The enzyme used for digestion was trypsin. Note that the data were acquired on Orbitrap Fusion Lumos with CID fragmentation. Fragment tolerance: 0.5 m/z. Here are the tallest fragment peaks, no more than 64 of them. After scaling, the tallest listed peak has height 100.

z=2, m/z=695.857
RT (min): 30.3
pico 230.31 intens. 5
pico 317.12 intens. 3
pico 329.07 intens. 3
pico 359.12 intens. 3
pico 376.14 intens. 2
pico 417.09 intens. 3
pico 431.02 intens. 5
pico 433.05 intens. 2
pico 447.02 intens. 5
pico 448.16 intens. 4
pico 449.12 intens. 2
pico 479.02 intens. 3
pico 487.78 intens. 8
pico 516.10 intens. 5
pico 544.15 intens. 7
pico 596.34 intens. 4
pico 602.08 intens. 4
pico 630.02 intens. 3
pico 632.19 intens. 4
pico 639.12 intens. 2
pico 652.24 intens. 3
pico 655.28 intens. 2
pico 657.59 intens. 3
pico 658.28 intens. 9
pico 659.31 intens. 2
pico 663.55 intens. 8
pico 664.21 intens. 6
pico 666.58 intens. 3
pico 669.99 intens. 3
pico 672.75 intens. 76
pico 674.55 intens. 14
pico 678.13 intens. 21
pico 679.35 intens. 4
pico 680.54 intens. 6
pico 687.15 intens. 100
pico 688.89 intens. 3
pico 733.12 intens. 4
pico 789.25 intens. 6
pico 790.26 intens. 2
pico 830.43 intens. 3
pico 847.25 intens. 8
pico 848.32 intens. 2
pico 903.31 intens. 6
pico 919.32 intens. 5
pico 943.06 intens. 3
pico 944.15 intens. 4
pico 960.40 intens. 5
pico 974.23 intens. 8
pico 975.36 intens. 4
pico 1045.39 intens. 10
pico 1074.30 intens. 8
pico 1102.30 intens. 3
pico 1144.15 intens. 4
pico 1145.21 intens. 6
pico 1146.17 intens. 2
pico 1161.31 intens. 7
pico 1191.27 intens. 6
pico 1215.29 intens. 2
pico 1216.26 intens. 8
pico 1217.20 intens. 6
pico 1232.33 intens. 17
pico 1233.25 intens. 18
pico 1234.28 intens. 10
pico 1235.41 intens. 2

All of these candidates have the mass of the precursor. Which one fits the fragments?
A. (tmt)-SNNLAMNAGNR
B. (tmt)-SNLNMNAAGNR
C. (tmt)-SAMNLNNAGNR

B, i.e. (tmt)-SNLNMNAAGNR. How many b and y ions match? 11 for A, 17 for B and 7 for C.

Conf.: almost certain, 99%
Labelled peaks: 687.15 is p-H2O++, 1045.39 is b8, 658.28 is b4, 1216.26 is b10, 974.23 is b7, 847.25 is y8, 1074.30 is y10, 544.15 is b3, 789.25 is b5, 903.31 is b6, 1217.20 is b10 isotope, 431.02 is b2, 960.40 is y9, 516.10 is a3, 733.12 is y7, 975.36 is b7 isotope, 602.08 is y6, 317.12 is b1, 417.09 is y4, 1102.30 is b9, 329.07 is y3-NH3, 659.31 is b4 isotope, 790.26 is b5 isotope, 848.32 is y8 isotope